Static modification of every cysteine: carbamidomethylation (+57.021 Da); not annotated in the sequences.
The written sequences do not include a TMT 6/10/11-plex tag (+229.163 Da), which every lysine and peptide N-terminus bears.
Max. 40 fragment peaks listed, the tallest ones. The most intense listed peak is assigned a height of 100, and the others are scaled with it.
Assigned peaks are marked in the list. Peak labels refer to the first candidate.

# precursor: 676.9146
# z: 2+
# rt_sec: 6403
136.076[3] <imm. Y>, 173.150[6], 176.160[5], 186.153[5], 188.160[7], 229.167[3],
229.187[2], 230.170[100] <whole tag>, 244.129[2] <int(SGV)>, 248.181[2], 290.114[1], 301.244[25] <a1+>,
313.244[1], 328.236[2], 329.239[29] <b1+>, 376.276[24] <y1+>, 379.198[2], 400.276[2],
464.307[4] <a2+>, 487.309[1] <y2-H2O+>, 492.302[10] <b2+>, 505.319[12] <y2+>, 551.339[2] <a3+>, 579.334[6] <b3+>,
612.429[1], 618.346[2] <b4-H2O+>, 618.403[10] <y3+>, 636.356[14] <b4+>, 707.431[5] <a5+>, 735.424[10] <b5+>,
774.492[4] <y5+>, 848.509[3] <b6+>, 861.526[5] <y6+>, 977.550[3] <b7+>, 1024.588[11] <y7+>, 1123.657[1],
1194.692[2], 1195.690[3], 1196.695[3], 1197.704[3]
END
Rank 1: VYSGVIEK - 0.99
Matched intensity: 85%
Taxon: Emiliania huxleyi

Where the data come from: The biological source of the sample is Emiliania huxleyi. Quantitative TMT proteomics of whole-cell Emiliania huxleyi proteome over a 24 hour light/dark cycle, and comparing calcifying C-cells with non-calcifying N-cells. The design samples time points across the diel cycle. Digested with trypsin. Acquisition: HCD on Q Exactive HF.